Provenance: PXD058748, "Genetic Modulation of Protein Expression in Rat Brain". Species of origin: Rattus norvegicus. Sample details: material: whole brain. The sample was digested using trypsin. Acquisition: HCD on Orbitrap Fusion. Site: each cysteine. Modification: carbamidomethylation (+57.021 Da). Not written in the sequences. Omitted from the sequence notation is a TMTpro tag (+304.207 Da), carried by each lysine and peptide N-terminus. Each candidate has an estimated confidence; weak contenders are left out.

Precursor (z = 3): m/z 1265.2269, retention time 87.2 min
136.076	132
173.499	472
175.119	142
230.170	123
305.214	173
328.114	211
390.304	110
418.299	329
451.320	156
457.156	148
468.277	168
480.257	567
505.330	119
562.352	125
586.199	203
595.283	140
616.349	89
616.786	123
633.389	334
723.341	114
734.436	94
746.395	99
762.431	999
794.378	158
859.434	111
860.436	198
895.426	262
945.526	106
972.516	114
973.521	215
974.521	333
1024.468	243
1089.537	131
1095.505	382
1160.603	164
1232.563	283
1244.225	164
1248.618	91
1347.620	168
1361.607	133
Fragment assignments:
175.119 y1+ +R
480.257 y4+ +FAS
595.283 y5+ +D
723.341 y6+ +Q
794.378 y7+ +A
895.426 y8+ +T
1024.468 y9+ +E
1095.505 y10+ +A
1232.563 y11+ +H
616.786 y11++
1361.607 y12+ +E
418.299 b1+ +L
505.330 b2+ +S
562.352 b3+ +G
633.389 b4+ +A
762.431 b5+ +E
1089.537 b8+ +PDD
1347.620 b10+ +EE
390.304 a1+
734.436 a5+
328.114 internal PDD
457.156 internal EPDD
586.199 internal PDDEE
136.076 imm(Y)
305.214 cleaved tag
Peptide: LSGAEPDDEEYQEFEEM[+15.9949]LEHAETAQDFASR
Posterior probability: 99%
Calculated monoisotopic mass: 3792.6546 Da; Error: +1.1 ppm; Intensity explained: 69%; Cleavages seen: 17 of 29; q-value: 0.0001; Protein: Vacuole membrane protein 1 (Vmp1, Q91ZQ0); Protein positions: 214-243; Protein's organism: Rattus norvegicus; Measured neutral mass: 3792.659 Da